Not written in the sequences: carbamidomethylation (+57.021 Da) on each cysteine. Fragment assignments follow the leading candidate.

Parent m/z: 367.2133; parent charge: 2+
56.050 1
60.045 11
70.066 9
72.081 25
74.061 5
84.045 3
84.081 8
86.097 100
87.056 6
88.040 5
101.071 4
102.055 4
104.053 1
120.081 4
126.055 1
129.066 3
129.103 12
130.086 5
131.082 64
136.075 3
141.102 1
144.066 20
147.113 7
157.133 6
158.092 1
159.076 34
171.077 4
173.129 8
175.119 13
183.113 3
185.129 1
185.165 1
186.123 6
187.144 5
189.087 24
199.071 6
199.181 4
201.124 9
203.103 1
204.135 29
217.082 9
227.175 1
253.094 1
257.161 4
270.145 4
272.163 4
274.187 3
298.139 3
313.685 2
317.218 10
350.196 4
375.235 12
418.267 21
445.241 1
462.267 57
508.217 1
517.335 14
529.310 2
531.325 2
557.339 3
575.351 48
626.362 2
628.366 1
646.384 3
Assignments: 175.119 (y1 +R) | 274.187 (y2 +V) | 375.235 (y3 +T) | 462.267 (y4 +S) | 575.351 (y5 +L) | 646.384 (y6 +A) | 159.076 (b2 +SA) | 272.163 (b3 +L) | 158.092 (y1-NH3) | 257.161 (y2-NH3) | 445.241 (y4-NH3) | 557.339 (y5-H2O) | 60.045 (a1) | 131.082 (a2) | 157.133 (internal AL-CO) | 171.077 (internal ST-H2O) | 173.129 (internal LS-CO) | 183.113 (internal LS-H2O) | 185.129 (internal AL) | 189.087 (internal ST) | 201.124 (internal LS) | 72.081 (imm V) | 74.061 (imm T) | 86.097 (imm L/I)
What it could be:
1. SALSTVR [moderate, 65%]
2. SAISTVR [very weak, 35%]
I/L variants: identical fragment masses.

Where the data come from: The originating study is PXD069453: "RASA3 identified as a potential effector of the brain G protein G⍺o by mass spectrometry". Sample from Mus musculus. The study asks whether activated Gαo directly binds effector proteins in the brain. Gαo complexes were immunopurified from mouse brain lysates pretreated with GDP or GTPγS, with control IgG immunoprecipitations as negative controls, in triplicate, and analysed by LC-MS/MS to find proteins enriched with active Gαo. Sample details: material: whole brain lysate immunoprecipitate; treatment: control IgG IP; extract: gel plug in-gel tryptic digest. Cleavage enzyme: trypsin. Data were collected on Q Exactive Plus.